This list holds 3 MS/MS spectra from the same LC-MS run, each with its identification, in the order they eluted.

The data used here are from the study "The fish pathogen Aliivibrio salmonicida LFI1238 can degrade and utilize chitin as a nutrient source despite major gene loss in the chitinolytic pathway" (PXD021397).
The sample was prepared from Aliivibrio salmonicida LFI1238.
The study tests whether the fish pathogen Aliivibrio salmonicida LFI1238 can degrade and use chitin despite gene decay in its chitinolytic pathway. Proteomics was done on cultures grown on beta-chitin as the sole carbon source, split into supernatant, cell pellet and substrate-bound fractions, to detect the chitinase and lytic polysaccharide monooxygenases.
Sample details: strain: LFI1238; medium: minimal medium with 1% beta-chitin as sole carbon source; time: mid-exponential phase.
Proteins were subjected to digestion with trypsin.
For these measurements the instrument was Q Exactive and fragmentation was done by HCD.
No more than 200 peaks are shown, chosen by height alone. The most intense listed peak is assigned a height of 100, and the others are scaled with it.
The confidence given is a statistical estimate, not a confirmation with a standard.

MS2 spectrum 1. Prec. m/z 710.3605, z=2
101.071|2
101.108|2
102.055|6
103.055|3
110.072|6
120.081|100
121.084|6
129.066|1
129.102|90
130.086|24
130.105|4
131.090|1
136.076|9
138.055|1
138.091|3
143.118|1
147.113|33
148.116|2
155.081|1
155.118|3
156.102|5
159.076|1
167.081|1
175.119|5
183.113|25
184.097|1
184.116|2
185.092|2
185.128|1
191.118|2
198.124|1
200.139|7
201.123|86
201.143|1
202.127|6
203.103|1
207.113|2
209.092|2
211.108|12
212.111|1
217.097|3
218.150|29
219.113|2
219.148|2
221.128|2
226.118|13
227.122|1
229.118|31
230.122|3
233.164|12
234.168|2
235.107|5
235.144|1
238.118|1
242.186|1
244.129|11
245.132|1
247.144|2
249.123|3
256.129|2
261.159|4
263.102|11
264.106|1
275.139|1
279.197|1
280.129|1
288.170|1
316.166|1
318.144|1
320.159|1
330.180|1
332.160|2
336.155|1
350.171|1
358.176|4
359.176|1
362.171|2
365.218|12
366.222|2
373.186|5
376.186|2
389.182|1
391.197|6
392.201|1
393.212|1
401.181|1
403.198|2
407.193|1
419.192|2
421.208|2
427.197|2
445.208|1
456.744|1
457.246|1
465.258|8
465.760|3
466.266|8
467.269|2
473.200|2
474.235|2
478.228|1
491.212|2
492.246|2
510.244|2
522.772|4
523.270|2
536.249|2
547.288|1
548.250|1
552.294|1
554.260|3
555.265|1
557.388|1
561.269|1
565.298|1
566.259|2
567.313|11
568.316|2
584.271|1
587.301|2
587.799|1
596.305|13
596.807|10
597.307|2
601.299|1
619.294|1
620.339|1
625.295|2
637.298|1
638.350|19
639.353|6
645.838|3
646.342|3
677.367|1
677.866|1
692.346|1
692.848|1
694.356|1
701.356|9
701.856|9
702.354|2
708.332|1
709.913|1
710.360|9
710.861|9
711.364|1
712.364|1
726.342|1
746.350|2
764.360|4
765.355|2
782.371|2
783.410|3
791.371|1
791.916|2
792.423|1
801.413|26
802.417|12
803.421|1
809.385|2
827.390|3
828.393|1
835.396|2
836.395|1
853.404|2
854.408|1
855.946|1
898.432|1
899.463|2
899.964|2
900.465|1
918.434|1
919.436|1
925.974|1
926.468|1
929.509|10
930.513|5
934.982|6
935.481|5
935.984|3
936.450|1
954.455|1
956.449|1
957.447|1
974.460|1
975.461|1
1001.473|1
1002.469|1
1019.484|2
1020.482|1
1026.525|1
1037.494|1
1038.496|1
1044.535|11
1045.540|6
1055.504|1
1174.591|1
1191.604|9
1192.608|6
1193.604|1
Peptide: EVFDKYATTFAK [confident]
Protein match: Isocitrate dehydrogenase [NADP] (icd, B6EIM0)
Organism: Aliivibrio salmonicida
Order not fixed by the main ion series: none
Assignments: 147.113 [y1 +K], 218.150 [y2 +A], 365.218 [y3 +F], 466.266 [y4 +T], 567.313 [y5 +T], 638.350 [y6 +A], 801.413 [y7 +Y], 929.509 [y8 +K], 465.258 [y8++], 1044.535 [y9 +D], 522.772 [y9++], 1191.604 [y10 +F], 596.305 [y10++], 645.838 [y11++ +V], 229.118 [b2 +EV], 376.186 [b3 +F], 491.212 [b4 +D], 782.371 [b6 +KY], 853.404 [b7 +A], 954.455 [b8 +T], 1055.504 [b9 +T], 129.102 [y1-H2O], 130.086 [y1-NH3], 200.139 [y2-H2O], 620.339 [y6-H2O], 783.410 [y7-H2O], 456.744 [y8-NH3++], 1026.525 [y9-H2O], 587.301 [y10-H2O++], 211.108 [b2-H2O], 358.176 [b3-H2O], 473.200 [b4-H2O], 601.299 [b5-H2O], 764.360 [b6-H2O], 835.396 [b7-H2O], 936.450 [b8-H2O], 1037.494 [b9-H2O], 102.055 [a1], 201.123 [a2], 701.356 [p-H2O++], 710.360 [p++], 185.092 [int TT-H2O], 191.118 [int FA-CO], 203.103 [int TT], 207.113 [int YA-CO], 219.113 [int FA], 219.148 [int VF-CO], 221.128 [int TF-CO], 235.107 [int YA], 244.129 [int DK], 247.144 [int VF], 249.123 [int TF], 263.102 [int FD], 318.144 [int YAT-H2O], 320.159 [int TFA], 332.160 [int TTF-H2O], 336.155 [int YAT], 350.171 [int TTF], 362.171 [int VFD], 391.197 [int FDK], 407.193 [int DKY], 421.208 [int ATTF], 478.228 [int DKYA], 554.260 [int FDKY], 101.108 [immonium K], 120.081 [immonium F], 136.076 [immonium Y], 121.084 [immonium F isotope], 130.105 [y1-H2O isotope], 131.090 [y1-NH3 isotope], 148.116 [y1 isotope], 201.143 [y2-H2O isotope], 202.127 [a2 isotope], 212.111 [b2-H2O isotope], 230.122 [b2 isotope], 245.132 [int DK isotope], 264.106 [int FD isotope], 359.176 [b3-H2O isotope], 366.222 [y3 isotope], 392.201 [int FDK isotope], 457.246 [y8-NH3++ isotope], 465.760 [y8++ isotope], 467.269 [y4 isotope], 523.270 [y9++ isotope], 555.265 [int FDKY isotope], 568.316 [y5 isotope], 587.799 [y10-H2O++ isotope], 596.807 [y10++ isotope], 597.307 [y10++ 2nd isotope], 639.353 [y6 isotope], 646.342 [y11++ isotope], 701.856 [p-H2O++ isotope], 702.354 [p-H2O++ 2nd isotope], 710.861 [p++ isotope], 711.364 [p++ 2nd isotope], 802.417 [y7 isotope], 803.421 [y7 2nd isotope], 836.395 [b7-H2O isotope], 854.408 [b7 isotope], 930.513 [y8 isotope], 1038.496 [b9-H2O isotope], 1045.540 [y9 isotope], 1192.608 [y10 isotope], 1193.604 [y10 2nd isotope]

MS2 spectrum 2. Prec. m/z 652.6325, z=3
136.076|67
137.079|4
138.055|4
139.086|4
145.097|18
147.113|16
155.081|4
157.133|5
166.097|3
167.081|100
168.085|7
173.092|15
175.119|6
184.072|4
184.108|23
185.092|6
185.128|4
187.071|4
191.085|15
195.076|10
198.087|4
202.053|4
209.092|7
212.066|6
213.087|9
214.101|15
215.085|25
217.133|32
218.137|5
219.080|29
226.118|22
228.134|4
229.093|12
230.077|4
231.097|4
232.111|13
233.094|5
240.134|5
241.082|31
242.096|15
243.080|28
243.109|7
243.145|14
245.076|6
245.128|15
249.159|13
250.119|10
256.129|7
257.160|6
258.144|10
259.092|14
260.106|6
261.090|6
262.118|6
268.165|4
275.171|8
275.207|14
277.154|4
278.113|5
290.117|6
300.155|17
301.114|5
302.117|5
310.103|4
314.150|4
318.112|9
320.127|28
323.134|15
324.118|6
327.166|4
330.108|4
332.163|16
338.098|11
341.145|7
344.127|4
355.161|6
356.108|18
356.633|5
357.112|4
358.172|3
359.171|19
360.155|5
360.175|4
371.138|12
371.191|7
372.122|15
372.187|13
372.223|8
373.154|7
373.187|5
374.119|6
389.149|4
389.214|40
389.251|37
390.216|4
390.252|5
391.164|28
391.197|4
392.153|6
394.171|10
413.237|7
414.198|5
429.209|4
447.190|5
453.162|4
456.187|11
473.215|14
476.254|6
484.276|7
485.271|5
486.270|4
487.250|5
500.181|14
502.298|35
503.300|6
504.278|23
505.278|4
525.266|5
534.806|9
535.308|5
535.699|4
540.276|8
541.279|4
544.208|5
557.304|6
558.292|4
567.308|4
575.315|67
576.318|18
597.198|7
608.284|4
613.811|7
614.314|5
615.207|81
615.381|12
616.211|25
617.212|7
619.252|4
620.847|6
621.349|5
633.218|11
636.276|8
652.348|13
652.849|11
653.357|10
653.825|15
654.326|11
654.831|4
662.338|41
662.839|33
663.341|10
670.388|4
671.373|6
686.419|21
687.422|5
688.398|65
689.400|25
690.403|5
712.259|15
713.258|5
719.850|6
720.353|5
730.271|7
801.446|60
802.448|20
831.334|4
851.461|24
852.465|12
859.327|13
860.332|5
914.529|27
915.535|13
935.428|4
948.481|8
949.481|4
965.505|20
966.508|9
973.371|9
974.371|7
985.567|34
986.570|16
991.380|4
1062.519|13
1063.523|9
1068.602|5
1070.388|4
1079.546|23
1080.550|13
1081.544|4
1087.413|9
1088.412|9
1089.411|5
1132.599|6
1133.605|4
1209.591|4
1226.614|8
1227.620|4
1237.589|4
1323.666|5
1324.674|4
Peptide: QMEEDPFNNYLADNKK [confident]
Protein match: 30S ribosomal protein S1 (rpsA, B6EIY0)
Organism: Aliivibrio salmonicida
Order not fixed by the main ion series: Q1-M2
Assignments: 147.113 [y1 +K], 275.207 [y2 +K], 389.251 [y3 +N], 504.278 [y4 +D], 575.315 [y5 +A], 688.398 [y6 +L], 851.461 [y7 +Y], 965.505 [y8 +N], 1079.546 [y9 +N], 540.276 [y9++], 1226.614 [y10 +F], 613.811 [y10++], 1323.666 [y11 +P], 662.338 [y11++], 719.850 [y12++ +D], 260.106 [b2 +QM], 389.149 [b3 +E], 633.218 [b5 +ED], 730.271 [b6 +P], 991.380 [b8 +FN], 372.223 [y3-NH3], 486.270 [y4-H2O], 487.250 [y4-NH3], 557.304 [y5-H2O], 558.292 [y5-NH3], 670.388 [y6-H2O], 671.373 [y6-NH3], 948.481 [y8-NH3], 1062.519 [y9-NH3], 1209.591 [y10-NH3], 242.096 [b2-H2O], 243.080 [b2-NH3], 371.138 [b3-H2O], 372.122 [b3-NH3], 500.181 [b4-H2O], 615.207 [b5-H2O], 712.259 [b6-H2O], 859.327 [b7-H2O], 973.371 [b8-H2O], 1087.413 [b9-H2O], 232.111 [a2], 157.133 [int LA-CO], 185.092 [int DP-CO], 185.128 [int LA], 187.071 [int AD], 213.087 [int DP], 217.133 [int PF-CO], 229.093 [int NN], 230.077 [int DN], 231.097 [int EE-CO], 233.094 [int ME-CO], 241.082 [int EE-H2O], 243.145 [int NK], 245.076 [int ED], 245.128 [int PF], 249.159 [int YL-CO], 250.119 [int NY-CO], 259.092 [int EE], 261.090 [int ME], 262.118 [int FN], 277.154 [int YL], 278.113 [int NY], 300.155 [int LAD], 301.114 [int ADN], 356.108 [int EED-H2O], 358.172 [int DNK], 359.171 [int PFN], 360.155 [int DPF], 374.119 [int EED], 391.197 [int NYL], 392.153 [int NNY], 414.198 [int LADN], 429.209 [int ADNK], 473.215 [int PFNN], 636.276 [int PFNNY], 136.076 [immonium Y], 137.079 [immonium Y isotope], 218.137 [int PF-CO isotope], 357.112 [int EED-H2O isotope], 360.175 [int PFN isotope], 390.252 [y3 isotope], 505.278 [y4 isotope], 576.318 [y5 isotope], 614.314 [y10++ isotope], 616.211 [b5-H2O isotope], 617.212 [b5-H2O 2nd isotope], 662.839 [y11++ isotope], 663.341 [y11++ 2nd isotope], 689.400 [y6 isotope], 690.403 [y6 2nd isotope], 713.258 [b6-H2O isotope], 720.353 [y12++ isotope], 852.465 [y7 isotope], 860.332 [b7-H2O isotope], 949.481 [y8-NH3 isotope], 966.508 [y8 isotope], 974.371 [b8-H2O isotope], 1063.523 [y9-NH3 isotope], 1080.550 [y9 isotope], 1088.412 [b9-H2O isotope], 1089.411 [b9-H2O 2nd isotope], 1227.620 [y10 isotope], 1324.674 [y11 isotope]
Probable co-eluting peptide: TAM[Oxidation]AIDAIINQK (2+, m/z 652.85): 173.092 [b2], 275.171 [y2], 320.127 [b3], 389.214 [y3], 391.164 [b4], 502.298 [y4], 615.381 [y5], 686.419 [y6], 801.446 [y7], 914.529 [y8], 985.567 [y9], 1132.599 [y10]

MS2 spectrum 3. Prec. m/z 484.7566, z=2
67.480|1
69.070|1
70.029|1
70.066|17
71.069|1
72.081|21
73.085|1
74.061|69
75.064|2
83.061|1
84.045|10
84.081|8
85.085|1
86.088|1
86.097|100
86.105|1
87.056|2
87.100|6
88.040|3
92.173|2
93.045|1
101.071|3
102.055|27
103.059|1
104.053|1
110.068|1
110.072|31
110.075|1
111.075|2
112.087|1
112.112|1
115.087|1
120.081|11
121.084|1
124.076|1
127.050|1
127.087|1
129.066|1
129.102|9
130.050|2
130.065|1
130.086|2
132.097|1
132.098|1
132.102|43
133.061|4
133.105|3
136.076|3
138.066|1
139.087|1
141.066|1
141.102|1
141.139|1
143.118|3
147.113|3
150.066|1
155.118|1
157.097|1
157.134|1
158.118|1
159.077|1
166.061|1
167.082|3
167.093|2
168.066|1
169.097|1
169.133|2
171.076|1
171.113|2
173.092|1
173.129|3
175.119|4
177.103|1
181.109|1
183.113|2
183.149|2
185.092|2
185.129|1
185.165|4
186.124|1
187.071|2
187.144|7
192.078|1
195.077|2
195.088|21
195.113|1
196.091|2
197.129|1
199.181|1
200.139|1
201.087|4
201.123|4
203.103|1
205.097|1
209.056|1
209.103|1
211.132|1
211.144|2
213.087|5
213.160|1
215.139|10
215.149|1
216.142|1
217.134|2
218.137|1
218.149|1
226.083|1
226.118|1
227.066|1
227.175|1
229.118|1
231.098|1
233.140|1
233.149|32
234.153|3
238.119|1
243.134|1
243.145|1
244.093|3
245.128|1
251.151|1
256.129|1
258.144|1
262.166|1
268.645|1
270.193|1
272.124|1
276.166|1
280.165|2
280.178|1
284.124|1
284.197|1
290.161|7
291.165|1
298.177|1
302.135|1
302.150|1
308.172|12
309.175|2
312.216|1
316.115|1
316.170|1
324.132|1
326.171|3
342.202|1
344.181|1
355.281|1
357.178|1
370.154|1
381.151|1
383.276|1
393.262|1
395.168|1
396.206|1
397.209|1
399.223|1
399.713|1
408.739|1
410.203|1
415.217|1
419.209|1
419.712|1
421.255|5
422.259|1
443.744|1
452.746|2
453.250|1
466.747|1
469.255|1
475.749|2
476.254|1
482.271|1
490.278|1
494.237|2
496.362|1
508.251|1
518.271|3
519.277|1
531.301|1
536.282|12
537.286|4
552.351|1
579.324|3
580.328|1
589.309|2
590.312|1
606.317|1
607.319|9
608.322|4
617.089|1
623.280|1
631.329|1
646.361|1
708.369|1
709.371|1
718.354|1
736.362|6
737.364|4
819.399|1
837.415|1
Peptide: HGILDAETL [confident]
Protein match: Response regulator VarA (varA, B6EI87)
Organism: Aliivibrio salmonicida
Order not fixed by the main ion series: H1-G2
Assignments: 132.102 [y1 +L], 233.149 [y2 +T], 195.088 [b2 +HG], 308.172 [b3 +I], 421.255 [b4 +L], 211.132 [b4++], 536.282 [b5 +D], 268.645 [b5++], 607.319 [b6 +A], 736.362 [b7 +E], 837.415 [b8 +T], 419.209 [b8++], 215.139 [y2-H2O], 344.181 [y3-H2O], 415.217 [y4-H2O], 290.161 [b3-H2O], 518.271 [b5-H2O], 589.309 [b6-H2O], 718.354 [b7-H2O], 819.399 [b8-H2O], 410.203 [b8-H2O++], 167.093 [a2], 280.178 [a3], 393.262 [a4], 579.324 [a6], 708.369 [a7], 475.749 [p-H2O++], 143.118 [int GI-CO], 159.077 [int DA-CO], 171.113 [int GI], 173.092 [int AE-CO], 187.071 [int DA], 199.181 [int IL-CO], 201.087 [int AE], 201.123 [int LD-CO], 203.103 [int ET-CO], 213.087 [int ET-H2O], 227.175 [int IL], 229.118 [int LD], 231.098 [int ET], 284.124 [int AET-H2O], 284.197 [int GIL], 302.135 [int AET], 316.115 [int DAE], 342.202 [int ILD], 399.223 [int GILD], 74.061 [immonium T], 84.045 [immonium E-H2O], 86.097 [immonium L/I], 88.040 [immonium D], 102.055 [immonium E], 110.072 [immonium H], 75.064 [immonium T isotope], 87.100 [immonium L/I isotope], 103.059 [immonium E isotope], 111.075 [immonium H isotope], 133.105 [y1 isotope], 196.091 [b2 isotope], 216.142 [y2-H2O isotope], 234.153 [y2 isotope], 291.165 [b3-H2O isotope], 309.175 [b3 isotope], 419.712 [b8++ isotope], 422.259 [b4 isotope], 476.254 [p-H2O++ isotope], 519.277 [b5-H2O isotope], 537.286 [b5 isotope], 580.328 [a6 isotope], 590.312 [b6-H2O isotope], 608.322 [b6 isotope], 737.364 [b7 isotope]